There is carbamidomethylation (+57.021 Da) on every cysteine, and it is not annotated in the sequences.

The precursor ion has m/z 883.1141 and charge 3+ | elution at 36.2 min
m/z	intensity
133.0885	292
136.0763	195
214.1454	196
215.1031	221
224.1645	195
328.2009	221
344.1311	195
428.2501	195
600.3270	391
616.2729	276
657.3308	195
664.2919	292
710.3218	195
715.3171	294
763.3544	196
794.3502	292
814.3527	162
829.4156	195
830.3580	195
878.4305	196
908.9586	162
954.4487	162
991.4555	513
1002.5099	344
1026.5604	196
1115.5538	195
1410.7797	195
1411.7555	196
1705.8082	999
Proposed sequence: EVDVITATLPFDQQVDIVNEVM[+15.9949]R
Confidence in the match: 0.90
Other contenders: none
Matched intensity: 38%
Order taken from the database: E1-D3, V4-T6, A7-T8, P10-V15, D16-I17, N19-R23
Ions assigned: 344.1311 (b3); 657.3308 (b6); 664.2919 (y5); 715.3171 (internal-PFDQQV); 763.3544 (y6); 829.4156 (b8); 991.4555 (y8); 1705.8082 (y14)

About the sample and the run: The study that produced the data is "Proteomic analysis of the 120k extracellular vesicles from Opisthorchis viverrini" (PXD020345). Organism(s): Opisthorchis viverrini. The study characterises the proteome of purified 120k extracellular vesicles secreted by adult Opisthorchis viverrini liver flukes. The vesicles were split by sequential extraction into surface peptides released by trypsin shaving, intravesicular cargo proteins and membrane proteins. Cargo and membrane proteins were each run on a gel and cut into five slices. Sample details: material: 120k extracellular vesicles from adult worm excretory/secretory products; medium: RPMI 1640 with 1% glucose; extract: intravesicular cargo proteins (sonication release); fraction: gel slice 5. Cleavage enzyme: trypsin. The spectra were recorded on TripleTOF 6600.